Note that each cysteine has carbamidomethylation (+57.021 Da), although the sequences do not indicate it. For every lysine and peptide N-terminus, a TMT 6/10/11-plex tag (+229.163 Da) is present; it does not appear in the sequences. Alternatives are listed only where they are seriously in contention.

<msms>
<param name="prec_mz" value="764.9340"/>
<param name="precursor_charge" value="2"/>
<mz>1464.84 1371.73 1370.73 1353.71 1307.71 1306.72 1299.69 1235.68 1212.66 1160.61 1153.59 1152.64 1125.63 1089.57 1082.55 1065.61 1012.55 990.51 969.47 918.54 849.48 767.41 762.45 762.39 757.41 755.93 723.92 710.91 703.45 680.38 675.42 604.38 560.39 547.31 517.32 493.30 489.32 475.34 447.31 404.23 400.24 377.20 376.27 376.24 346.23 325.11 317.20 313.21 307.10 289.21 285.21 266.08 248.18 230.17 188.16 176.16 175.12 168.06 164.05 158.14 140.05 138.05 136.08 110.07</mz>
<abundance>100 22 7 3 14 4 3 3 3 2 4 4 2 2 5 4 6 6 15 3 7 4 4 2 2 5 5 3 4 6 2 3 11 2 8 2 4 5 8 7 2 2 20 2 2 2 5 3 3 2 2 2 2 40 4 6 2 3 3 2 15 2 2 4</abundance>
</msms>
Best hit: SSLYSSDIAK
Conf.: 0.99
Modified residues: only the fixed ones | Theoretical neutral mass: 1527.8550 Da | Intensity explained: 39% | Bond coverage: 9 of 9 | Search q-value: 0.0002 | From protein: Dehydrogenase E1 component domain-containing protein (NEMVEDRAFT_v1g145936, A7T4U0) | Protein's organism: Nematostella vectensis | Order taken from the database: none
Explained peaks: immonium Y 136.08, tag ion 230.17, a1 289.21, b1 317.20, a2 376.24, y1 376.27, b2 404.23, y2 447.31, a3 489.32, b3 517.32, y3 560.39, y4 675.42, b4 680.38, parent-H2O++ 755.93, y5 762.45, b5 767.41, y6 849.48, b7 969.47, y7 1012.55, b8 1082.55, y8 1125.63, b9 1153.59, y9 1212.66

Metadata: The biological source of the sample is Nematostella vectensis. Experimental condition: material: decellularized mesoglea (extracellular matrix). Protease: trypsin. The experiment used Q Exactive as its mass spectrometer.